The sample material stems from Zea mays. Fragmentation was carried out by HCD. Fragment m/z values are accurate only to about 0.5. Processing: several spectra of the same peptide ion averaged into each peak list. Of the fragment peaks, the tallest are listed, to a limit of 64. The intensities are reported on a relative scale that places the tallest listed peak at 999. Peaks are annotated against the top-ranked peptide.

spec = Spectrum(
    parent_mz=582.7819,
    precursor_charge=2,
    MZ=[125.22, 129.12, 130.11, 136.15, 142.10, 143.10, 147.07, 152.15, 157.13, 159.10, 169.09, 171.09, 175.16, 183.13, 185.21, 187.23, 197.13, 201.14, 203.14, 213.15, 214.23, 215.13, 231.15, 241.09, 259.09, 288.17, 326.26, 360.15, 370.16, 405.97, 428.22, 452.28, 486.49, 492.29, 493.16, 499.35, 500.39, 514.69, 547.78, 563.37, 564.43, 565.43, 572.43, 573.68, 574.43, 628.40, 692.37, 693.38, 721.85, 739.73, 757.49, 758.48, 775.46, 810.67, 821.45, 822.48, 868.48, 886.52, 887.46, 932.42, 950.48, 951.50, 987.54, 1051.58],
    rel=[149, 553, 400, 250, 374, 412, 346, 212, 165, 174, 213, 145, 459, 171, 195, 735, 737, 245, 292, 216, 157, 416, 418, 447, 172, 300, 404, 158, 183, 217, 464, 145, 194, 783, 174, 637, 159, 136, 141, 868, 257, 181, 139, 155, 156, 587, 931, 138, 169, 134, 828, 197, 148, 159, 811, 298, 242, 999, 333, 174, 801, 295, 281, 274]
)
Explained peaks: y1 (175.16), y2 (288.17), y4 (492.29), y5 (563.37), y6 (692.37), y7 (821.45), y8 (950.48), y9 (1051.58), b2 (215.13), y1-18 (157.13), y8-18 (932.42), b2-18 (197.13), b3-18 (326.26), a2 (187.23), prec-18^2+ (573.68), y4 iso1 (493.16), y5 iso1 (564.43), y6 iso1 (693.38), y7 iso1 (822.48), y8 iso1 (951.50)
Top candidate: LTEEEAGM[Oxidation]LR
Posterior probability: 99%
PTMs: oxidation on M8
Elemental formula: C47H81N13O19S
Calculated mass: 1163.5492 Da
Backbone bonds with an ion: 8 of 9
Order not shown by the fragments: G7-M8